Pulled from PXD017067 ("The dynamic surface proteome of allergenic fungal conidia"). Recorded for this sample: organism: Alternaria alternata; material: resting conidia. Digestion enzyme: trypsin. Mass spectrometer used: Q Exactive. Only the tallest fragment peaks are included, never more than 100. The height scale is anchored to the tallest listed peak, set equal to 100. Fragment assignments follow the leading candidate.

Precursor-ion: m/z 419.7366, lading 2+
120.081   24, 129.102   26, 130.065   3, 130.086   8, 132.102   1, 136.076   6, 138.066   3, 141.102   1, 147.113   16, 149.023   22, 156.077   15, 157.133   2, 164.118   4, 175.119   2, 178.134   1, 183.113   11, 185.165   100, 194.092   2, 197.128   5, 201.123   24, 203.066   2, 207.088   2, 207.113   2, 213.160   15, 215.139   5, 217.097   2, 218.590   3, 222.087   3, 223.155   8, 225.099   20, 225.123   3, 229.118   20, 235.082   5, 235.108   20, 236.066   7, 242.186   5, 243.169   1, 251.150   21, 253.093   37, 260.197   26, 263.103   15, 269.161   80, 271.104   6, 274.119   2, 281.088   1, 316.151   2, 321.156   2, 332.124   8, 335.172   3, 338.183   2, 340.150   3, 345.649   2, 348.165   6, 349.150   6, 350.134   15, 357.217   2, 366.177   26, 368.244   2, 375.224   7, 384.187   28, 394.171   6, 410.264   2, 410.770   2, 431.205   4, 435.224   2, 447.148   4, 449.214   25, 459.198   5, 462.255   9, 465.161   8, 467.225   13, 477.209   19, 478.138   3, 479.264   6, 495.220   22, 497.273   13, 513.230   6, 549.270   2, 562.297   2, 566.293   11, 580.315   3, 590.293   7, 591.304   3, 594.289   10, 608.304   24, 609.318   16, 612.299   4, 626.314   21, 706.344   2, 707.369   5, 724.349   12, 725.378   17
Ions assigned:
m/z 132.102: y1
m/z 185.165: a2
m/z 213.160: b2
m/z 251.150: y2-H2O
m/z 269.161: y2
m/z 366.177: y3-H2O
m/z 384.187: y3
m/z 479.264: y4-H2O
m/z 495.220: int ELDH
m/z 497.273: y4
m/z 608.304: y5-H2O
m/z 626.314: y5
m/z 707.369: b6
m/z 725.378: y6
Peptide: IVELDHL (very strong)
PTMs: none
Formula: C38H63N9O12
Calculated mass: 837.4596 Da
Matched intensity: 38%
Specificity: one end was not made by the enzyme